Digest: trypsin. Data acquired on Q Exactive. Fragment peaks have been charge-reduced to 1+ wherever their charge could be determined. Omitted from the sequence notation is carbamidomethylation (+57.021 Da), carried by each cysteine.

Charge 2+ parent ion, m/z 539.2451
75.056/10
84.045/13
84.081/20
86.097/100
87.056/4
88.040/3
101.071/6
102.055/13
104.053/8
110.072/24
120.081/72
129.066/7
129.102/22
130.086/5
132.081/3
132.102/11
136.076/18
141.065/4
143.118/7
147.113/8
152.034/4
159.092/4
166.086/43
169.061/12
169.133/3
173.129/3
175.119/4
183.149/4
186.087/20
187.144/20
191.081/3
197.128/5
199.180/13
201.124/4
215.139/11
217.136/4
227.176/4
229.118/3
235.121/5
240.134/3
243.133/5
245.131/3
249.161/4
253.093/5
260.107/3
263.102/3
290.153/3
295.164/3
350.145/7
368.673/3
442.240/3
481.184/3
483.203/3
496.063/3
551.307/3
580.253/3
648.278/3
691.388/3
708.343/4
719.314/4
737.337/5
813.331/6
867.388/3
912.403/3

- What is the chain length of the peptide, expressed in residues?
  It contains 9 residues.

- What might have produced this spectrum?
  GQFPHDMVF
How sure: 0.95
Alternatives: none in contention

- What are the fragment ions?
  84.045: imm Q-NH3; 88.040: imm D; 101.071: imm Q; 104.053: imm M; 110.072: imm H; 120.081: imm F; 166.086: y1; 169.061: b2-NH3; 186.087: b2; 350.145: int. PHD; 481.184: int. PHDM; 483.203: int. HDMV; 580.253: int. PHDMV; 648.278: y5; 813.331: b7; 912.403: b8